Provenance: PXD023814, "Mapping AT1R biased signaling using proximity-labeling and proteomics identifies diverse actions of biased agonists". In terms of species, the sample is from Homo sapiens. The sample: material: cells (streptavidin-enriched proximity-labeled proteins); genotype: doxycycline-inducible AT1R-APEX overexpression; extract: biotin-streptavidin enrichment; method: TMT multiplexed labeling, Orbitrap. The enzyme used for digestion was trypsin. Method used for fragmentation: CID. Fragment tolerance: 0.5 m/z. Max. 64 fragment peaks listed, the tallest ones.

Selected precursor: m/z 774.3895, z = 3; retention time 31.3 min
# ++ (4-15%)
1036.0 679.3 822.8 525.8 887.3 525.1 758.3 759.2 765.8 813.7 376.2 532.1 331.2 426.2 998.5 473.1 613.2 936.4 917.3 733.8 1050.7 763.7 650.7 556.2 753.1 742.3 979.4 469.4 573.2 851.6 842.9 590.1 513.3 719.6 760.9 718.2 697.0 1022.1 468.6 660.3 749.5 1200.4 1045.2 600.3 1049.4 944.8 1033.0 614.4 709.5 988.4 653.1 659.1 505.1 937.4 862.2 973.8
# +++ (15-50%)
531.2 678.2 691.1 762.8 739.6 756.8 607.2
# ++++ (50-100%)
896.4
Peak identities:
- y(5), 531.2
- y(6), 678.2
- b(1), 331.2
- b(3), 556.2
- b(4), 613.2
- b(7), 936.4
- b(8), 1049.4
- b(9)++, 607.2
- b(10)++, 650.7
- b(12)++, 758.3
- b(13)++, 822.8
- b(14)++, 896.4
- y(6)-H2O, 660.3
- y(5) 13C, 532.1
- b(7) 13C, 937.4
Best candidate: (+229.16)-TPQGPPEIYSDTQFPSLQS (90%)
Mods: a TMT 6/10/11-plex tag on the N-terminus | Molecular formula: C101[13C]4H158N23[15N]O35 | Calculated monoisotopic mass: 2320.1426 Da | Precursor error: +1.8 ppm | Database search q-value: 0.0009 | Precursor neutral mass: 2320.147 Da | Cleavage: one end was not made by the enzyme | Order taken from the database: P2-Q3, P5-E7, D11-T12, P15-S19